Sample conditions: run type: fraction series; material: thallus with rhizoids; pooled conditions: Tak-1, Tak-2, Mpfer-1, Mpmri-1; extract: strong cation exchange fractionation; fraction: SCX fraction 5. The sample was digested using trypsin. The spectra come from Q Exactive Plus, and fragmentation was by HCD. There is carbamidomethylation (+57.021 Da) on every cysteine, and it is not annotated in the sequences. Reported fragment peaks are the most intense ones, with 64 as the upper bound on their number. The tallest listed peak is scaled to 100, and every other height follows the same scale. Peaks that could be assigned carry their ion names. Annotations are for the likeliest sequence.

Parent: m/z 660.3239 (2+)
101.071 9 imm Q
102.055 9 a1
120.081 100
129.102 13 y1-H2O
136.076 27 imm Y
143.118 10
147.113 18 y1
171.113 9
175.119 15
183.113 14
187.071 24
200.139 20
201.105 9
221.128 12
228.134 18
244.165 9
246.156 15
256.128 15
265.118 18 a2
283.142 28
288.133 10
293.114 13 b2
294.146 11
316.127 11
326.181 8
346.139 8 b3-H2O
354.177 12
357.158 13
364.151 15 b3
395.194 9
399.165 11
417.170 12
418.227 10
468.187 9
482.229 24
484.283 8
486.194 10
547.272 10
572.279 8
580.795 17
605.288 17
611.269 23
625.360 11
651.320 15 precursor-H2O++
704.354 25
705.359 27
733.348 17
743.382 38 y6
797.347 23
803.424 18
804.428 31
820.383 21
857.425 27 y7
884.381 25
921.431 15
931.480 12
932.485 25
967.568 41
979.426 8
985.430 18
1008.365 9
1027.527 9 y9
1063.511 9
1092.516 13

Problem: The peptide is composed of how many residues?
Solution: Length: 11 residues.

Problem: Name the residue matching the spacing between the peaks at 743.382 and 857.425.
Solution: They sit 114.043 apart, and that matches asparagine (N) (residue mass 114.043).

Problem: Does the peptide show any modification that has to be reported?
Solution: No modifications to list.

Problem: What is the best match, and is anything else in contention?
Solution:
1) EYAVNPAQNWK | confident
Probable second peptide in the scan: EGFTSWESTM[+15.9949]K (2+), giving 187.071 b2; 294.146 y2; 395.194 y3; 482.229 y4; 611.269 y5; 797.347 y6; 884.381 y7; 985.430 y8